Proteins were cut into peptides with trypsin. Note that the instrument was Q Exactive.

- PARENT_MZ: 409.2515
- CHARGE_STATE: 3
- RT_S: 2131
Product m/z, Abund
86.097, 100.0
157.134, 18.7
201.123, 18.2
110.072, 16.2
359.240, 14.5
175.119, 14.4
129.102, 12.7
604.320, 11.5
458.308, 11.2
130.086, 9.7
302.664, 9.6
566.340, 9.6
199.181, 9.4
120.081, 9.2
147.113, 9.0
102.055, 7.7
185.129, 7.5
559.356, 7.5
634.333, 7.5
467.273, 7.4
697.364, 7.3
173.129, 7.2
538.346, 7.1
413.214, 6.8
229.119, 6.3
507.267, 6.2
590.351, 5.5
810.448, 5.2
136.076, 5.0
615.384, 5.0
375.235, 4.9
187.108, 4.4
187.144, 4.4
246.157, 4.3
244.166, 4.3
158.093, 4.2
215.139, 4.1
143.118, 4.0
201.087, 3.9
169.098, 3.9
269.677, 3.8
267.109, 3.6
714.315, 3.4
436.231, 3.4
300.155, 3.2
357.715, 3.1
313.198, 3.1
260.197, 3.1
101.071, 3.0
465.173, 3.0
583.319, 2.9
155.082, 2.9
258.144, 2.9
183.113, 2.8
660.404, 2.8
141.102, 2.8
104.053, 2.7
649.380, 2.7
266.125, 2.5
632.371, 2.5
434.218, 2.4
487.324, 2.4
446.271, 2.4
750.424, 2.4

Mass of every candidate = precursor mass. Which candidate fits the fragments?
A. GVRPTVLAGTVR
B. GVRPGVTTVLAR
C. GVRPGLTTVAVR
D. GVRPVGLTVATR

B, GVRPGVTTVLAR.

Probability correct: 99%
Peak assignments: 86.097 (imm. L/I) | 129.102 (a_2) | 155.082 (int PG) | 157.134 (int LA-CO) | 158.093 (y_1-NH3) | 173.129 (int VT-CO) | 175.119 (y_1) | 183.113 (int VT-H2O) | 185.129 (int LA) | 201.123 (int VT) | 246.157 (y_2) | 258.144 (int GVT) | 313.198 (b_3) | 359.240 (y_3) | 458.308 (y_4) | 467.273 (b_5) | 538.346 (a_6) | 559.356 (y_5) | 566.340 (b_6) | 649.380 (b_7-H2O) | 660.404 (y_6) | 750.424 (b_8-H2O)